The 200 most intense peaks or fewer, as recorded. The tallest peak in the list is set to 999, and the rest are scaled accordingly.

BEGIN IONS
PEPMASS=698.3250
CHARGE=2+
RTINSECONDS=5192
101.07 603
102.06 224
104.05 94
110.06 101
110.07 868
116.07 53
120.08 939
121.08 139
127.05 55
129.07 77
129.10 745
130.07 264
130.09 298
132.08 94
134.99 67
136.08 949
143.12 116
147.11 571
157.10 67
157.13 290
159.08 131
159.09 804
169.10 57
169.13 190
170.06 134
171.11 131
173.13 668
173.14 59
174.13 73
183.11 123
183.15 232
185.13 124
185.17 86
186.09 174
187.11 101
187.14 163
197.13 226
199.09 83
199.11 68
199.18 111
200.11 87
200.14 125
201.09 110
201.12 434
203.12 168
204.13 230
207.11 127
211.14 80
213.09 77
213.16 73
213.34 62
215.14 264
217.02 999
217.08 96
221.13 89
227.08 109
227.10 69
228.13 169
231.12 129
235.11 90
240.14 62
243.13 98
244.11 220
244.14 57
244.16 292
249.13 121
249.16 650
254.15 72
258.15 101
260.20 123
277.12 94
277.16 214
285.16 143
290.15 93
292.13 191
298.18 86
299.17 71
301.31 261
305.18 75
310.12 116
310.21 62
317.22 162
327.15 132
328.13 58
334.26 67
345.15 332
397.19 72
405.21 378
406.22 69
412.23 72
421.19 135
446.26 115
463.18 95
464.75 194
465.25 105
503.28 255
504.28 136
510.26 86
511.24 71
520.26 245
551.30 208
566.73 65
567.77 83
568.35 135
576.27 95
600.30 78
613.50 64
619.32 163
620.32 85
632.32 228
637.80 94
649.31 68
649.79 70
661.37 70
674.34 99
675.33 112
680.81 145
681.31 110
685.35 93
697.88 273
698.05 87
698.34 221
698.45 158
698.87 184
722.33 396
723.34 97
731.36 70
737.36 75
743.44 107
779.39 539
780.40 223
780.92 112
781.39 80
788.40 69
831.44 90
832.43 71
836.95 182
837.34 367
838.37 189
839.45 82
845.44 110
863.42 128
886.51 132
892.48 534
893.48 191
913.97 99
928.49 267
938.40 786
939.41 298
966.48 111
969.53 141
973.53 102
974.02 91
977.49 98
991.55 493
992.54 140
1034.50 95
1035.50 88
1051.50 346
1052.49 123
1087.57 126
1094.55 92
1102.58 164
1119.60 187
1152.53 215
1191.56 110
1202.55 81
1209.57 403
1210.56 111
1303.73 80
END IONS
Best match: WGTLTDCVVMRD
Confidence: 99%
Elemental formula: C59H94N16O19S2 | Calculated mass: 1394.6323 Da | Mass error: +2.3 ppm | Intensity explained: 16% | Bonds covered: 9 of 11 | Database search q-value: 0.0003 | Precursor neutral mass: 1394.635 Da | Residues the ladder does not order: T5-D6, R11-D12
Peak assignments: immonium M = 104.05; immonium W = 159.09; b2 = 244.11; y2 = 290.15; b3-H2O = 327.15; b3 = 345.15; y3 = 421.19; y4 = 520.26; y10-H2O²⁺ = 567.77; y5 = 619.32; y5+i = 620.32; y6 = 722.33; y8 = 938.40; y8+i = 939.41; y9 = 1051.50; y9+i = 1052.49; y10 = 1152.53; y11-H2O = 1191.56; y11 = 1209.57

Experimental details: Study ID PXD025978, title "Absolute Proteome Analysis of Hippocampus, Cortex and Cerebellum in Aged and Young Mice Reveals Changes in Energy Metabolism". The biological source of the sample is Mus musculus. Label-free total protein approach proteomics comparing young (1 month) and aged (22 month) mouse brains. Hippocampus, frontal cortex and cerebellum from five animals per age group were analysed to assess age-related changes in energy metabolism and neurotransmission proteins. Sample details: strain: C57BL/10J; extract: SDS lysate, MED FASP LysC and trypsin digest. The protease here was trypsin. Instrument: Q Exactive HF (fragmentation by HCD).